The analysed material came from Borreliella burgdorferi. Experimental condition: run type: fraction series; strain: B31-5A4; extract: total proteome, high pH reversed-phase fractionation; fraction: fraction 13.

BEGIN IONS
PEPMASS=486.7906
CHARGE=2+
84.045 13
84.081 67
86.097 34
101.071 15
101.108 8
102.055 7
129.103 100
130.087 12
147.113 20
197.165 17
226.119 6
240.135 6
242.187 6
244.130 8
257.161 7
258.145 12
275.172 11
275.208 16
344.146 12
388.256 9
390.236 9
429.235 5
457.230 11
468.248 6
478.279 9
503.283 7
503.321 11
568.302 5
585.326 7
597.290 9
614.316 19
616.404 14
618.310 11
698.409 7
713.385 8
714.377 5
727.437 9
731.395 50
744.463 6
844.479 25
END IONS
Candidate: KIN(deam)IENIK (0.85); alternatively KINIEN(deam)IK (0.10)
The site of the modification is ambiguous.
Formula: C43H77N11O14 | Calculated monoisotopic mass: 971.5651 Da | Bond coverage: 5 of 7 | Order not fixed by the main ion series: N3-I4, E5-N6
Peak labels (first sequence): 84.045 [E-H2O immonium], 84.081 [K-NH3 immonium], 86.097 [L/I immonium], 101.108 [a1], 102.055 [E immonium], 129.103 [y1-H2O], 130.087 [y1-NH3], 147.113 [y1], 242.187 [b2], 478.279 [prec-NH3^2], 503.283 [y4], 713.385 [b6], 714.377 [b6 13C], 731.395 [y6], 844.479 [y7]